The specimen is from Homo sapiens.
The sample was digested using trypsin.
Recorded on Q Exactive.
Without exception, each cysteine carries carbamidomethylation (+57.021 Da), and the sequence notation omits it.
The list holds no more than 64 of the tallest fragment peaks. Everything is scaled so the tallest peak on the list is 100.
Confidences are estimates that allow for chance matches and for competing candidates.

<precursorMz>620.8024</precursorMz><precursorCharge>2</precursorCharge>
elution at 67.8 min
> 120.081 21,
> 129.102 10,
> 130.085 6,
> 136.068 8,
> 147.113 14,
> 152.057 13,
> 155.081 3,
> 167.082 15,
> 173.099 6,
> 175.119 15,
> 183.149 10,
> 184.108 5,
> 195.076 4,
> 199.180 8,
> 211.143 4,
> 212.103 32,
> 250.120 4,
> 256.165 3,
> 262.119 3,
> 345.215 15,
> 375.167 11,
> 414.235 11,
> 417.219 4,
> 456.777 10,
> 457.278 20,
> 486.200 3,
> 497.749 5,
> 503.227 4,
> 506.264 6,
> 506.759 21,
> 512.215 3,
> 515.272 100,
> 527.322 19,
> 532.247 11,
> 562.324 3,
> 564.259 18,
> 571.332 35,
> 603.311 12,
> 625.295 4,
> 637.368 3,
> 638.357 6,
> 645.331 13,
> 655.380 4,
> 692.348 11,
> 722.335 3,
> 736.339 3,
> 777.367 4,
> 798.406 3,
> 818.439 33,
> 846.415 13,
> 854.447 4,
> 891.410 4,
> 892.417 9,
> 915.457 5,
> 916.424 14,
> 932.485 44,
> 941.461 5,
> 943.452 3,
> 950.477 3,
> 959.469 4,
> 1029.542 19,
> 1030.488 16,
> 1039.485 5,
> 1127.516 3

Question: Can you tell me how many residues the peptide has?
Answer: Its length is 10 residues.

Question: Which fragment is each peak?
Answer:
y1 +K	147.113
y3 +PT	345.215
y4 +S(ph)	512.215
y5 +L	625.295
y7 +YQ	916.424
y9 +PN	1127.516
y9²⁺	564.259
b2 +IP	211.143
y1-H2O	129.102
y1-NH3	130.085
y4-H3PO4	414.235
y5-H3PO4	527.322
y6-H3PO4	655.380
y6-NH3	736.339
y7-H3PO4	818.439
y8-H3PO4	932.485
y9-H3PO4	1029.542
y9-H3PO4²⁺	515.272
b7-H3PO4	798.406
a2	183.149
internal PN-CO	184.108
internal PN	212.103
internal PNY	375.167
internal PNYQ	503.227

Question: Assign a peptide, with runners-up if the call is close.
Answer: IPNYQLS(ph)PTK
Posterior probability: 0.99

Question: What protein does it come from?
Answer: Nibrin (NBN, O60934), residues 426 to 435.

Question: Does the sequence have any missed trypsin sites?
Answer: Zero missed sites.